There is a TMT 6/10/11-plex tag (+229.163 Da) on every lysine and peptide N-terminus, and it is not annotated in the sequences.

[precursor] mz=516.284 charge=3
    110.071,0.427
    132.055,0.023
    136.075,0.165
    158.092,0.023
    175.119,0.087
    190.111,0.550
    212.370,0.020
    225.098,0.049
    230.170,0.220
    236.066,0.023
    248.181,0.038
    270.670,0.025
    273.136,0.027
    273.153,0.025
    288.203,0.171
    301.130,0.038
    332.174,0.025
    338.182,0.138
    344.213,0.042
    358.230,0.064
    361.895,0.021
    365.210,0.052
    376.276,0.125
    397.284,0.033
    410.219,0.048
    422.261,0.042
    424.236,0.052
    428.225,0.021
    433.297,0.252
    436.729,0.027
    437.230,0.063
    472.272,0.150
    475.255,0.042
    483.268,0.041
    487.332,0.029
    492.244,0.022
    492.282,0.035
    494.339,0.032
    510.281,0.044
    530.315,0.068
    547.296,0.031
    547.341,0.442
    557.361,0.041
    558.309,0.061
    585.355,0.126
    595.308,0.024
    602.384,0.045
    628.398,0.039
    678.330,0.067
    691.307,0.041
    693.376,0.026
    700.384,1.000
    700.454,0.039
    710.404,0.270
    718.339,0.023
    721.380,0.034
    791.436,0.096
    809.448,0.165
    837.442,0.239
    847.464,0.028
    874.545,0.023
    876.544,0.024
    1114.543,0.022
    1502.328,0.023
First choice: QNLDHYNGK (99%)
Modified residues: only the fixed ones; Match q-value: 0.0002; From protein: KIAA1217 (KIAA1217, A0A8P0S9T5); Protein positions: 1026-1034; Organism: Canis lupus; Order not shown by the fragments: none
Annotation: 110.071 is immonium H, 136.075 is immonium Y, 230.170 is intact tag, 273.136 is int(HY-28), 301.130 is int(HY), 358.230 is b1, 376.276 is y1, 410.219 is b5-18^2+, 424.236 is y5^2+, 433.297 is y2, 472.272 is b2, 492.244 is b6-17^2+, 510.281 is parent-18^3+, 530.315 is y3-17, 547.341 is y3, 557.361 is a3, 585.355 is b3, 595.308 is y8^2+, 693.376 is y4-17, 700.384 is b4, 710.404 is y4, 809.448 is a5, 837.442 is b5, 847.464 is y5, 1114.543 is b7

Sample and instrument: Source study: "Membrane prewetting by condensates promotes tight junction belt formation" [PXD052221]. Taxon: Canis lupus familiaris. The proteins underwent trypsin digestion. Mass spectrometer: Orbitrap Fusion Lumos.